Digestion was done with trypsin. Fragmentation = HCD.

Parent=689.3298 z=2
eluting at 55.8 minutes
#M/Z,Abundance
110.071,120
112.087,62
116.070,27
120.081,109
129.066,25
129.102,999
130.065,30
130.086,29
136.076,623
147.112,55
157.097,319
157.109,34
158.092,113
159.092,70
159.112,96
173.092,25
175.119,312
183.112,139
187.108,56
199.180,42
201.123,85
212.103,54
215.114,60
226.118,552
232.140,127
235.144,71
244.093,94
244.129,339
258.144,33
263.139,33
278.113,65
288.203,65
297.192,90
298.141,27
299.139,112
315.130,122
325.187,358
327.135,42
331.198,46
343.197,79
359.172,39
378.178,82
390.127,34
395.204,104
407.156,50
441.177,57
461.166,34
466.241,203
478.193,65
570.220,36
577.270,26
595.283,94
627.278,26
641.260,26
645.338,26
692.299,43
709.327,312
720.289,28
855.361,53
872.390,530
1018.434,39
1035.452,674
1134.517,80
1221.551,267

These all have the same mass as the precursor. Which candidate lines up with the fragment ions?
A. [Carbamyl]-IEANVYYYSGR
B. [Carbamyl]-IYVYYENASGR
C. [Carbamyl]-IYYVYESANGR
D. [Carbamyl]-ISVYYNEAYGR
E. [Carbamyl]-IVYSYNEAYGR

Best fit: D

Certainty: 99%
Peak identities: a1 129.102, y8 1035.452, immonium Y 136.076, b2-H2O 226.118, y7 872.390, b3-H2O 325.187, b2 244.129, b1 157.097, y6 709.327, y1 175.119, y10 1221.551, y4 466.241, y2 232.140, int. NEA 315.130, y1-NH3 158.092, int. YY-CO 299.139, y3 395.204, int. SV-CO 159.112, int. NE 244.093, y5 595.283, y3-NH3 378.178, y9 1134.517, b3 343.197, int. VY-CO 235.144, int. YN 278.113, int. YNEA 478.193, immonium R-NH3 112.087, y2-NH3 215.114, int. YYN 441.177, int. SV 187.108, y7-NH3 855.361, int. YNE 407.156, y6-NH3 692.299, int. YY 327.135, y8-NH3 1018.434, int. YYNE 570.220, y1-H2O 157.109, int. VY 263.139, y5^2 298.141, y5-H2O 577.270